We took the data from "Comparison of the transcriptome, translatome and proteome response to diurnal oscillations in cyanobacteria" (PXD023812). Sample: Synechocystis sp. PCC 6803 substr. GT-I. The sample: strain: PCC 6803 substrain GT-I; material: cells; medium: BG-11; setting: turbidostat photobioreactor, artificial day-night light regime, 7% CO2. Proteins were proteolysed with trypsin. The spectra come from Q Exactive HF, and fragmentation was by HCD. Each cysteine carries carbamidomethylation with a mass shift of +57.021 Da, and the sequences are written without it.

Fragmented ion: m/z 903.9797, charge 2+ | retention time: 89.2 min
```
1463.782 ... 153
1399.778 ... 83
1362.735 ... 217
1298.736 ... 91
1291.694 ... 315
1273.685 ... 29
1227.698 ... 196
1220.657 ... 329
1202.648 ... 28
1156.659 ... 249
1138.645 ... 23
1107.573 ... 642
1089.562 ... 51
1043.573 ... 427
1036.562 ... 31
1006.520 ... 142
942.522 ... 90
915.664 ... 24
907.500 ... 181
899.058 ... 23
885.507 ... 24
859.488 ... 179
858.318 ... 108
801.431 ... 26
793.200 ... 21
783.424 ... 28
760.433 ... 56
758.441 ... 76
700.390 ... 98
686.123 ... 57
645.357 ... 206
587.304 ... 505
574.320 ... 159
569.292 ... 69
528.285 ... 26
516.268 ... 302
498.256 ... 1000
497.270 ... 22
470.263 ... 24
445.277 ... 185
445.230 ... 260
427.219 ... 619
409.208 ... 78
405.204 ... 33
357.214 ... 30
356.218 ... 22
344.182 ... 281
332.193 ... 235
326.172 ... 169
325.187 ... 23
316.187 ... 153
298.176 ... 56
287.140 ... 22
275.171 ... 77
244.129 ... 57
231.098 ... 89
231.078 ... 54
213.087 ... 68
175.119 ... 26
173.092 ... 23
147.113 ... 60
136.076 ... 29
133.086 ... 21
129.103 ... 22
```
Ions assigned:
147.113 → y1
275.171 → y3
332.193 → y4
445.277 → y5
574.320 → y6
645.357 → y7
758.441 → y8
859.488 → y9
1006.520 → y10
1107.573 → y11
1220.657 → y12
1291.694 → y13
1362.735 → y14
1463.782 → y15
231.098 → b2
344.182 → b3
445.230 → b4
516.268 → b5
587.304 → b6
700.390 → b7
801.431 → b8
129.103 → y1-H2O
942.522 → y10-CH4SO
1043.573 → y11-CH4SO
1089.562 → y11-H2O
1156.659 → y12-CH4SO
1202.648 → y12-H2O
1227.698 → y13-CH4SO
1273.685 → y13-H2O
1298.736 → y14-CH4SO
1399.778 → y15-CH4SO
213.087 → b2-H2O
326.172 → b3-H2O
427.219 → b4-H2O
498.256 → b5-H2O
569.292 → b6-H2O
783.424 → b8-H2O
316.187 → a3
173.092 → int(TA)
244.129 → int(TAA)
357.214 → int(LTAA)
Candidate sequences:
* [+27.9949]-TTLTAAITM[+15.9949]TLAELGGAK (65%)
* T[+27.9949]TLTAAITM[+15.9949]TLAELGGAK (10%)
* TT[+27.9949]LTAAITM[+15.9949]TLAELGGAK (10%)
The peaks do not settle the modification site.
Taxon: Synechocystis sp.
Neutral mass: 1805.945 Da